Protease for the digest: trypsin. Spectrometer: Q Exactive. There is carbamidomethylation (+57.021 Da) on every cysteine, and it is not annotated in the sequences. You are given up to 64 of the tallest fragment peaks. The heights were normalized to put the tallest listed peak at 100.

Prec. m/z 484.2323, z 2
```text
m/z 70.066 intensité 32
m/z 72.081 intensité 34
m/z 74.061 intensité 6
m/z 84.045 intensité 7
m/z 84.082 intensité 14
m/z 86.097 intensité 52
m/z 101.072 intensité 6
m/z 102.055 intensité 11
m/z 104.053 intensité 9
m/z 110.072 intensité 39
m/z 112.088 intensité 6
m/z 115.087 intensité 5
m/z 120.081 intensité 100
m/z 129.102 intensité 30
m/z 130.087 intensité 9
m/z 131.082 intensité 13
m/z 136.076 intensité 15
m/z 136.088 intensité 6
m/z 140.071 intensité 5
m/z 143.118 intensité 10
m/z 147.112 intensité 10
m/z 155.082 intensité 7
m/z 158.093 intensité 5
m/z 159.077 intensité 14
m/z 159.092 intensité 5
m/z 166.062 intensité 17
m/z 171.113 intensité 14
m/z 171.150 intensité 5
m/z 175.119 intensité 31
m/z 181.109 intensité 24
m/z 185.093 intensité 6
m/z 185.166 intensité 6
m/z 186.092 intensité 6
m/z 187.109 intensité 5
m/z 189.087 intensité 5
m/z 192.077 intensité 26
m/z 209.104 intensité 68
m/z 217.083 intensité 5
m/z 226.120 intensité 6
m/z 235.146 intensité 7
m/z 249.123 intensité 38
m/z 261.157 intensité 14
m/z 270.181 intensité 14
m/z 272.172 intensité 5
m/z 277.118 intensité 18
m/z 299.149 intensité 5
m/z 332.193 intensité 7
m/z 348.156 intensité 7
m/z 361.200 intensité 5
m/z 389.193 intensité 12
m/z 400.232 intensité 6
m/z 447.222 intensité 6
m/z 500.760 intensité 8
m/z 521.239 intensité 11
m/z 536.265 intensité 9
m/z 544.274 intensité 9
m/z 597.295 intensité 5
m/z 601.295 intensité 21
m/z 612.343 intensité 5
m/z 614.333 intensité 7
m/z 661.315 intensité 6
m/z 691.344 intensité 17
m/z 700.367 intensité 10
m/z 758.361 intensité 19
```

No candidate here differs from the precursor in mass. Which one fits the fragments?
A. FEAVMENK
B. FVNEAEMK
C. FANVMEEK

The peptide is FEAVMENK (A).

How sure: 99%
Annotated peaks: immonium V at 72.081; immonium E-H2O at 84.045; immonium K-NH3 at 84.082; immonium E at 102.055; immonium M at 104.053; immonium F at 120.081; y1-H2O at 129.102; y1-NH3 at 130.087; y1 at 147.112; a2 at 249.123; y2 at 261.157; b2 at 277.118; b3 at 348.156; b4 at 447.222; y4 at 521.239; y6 at 691.344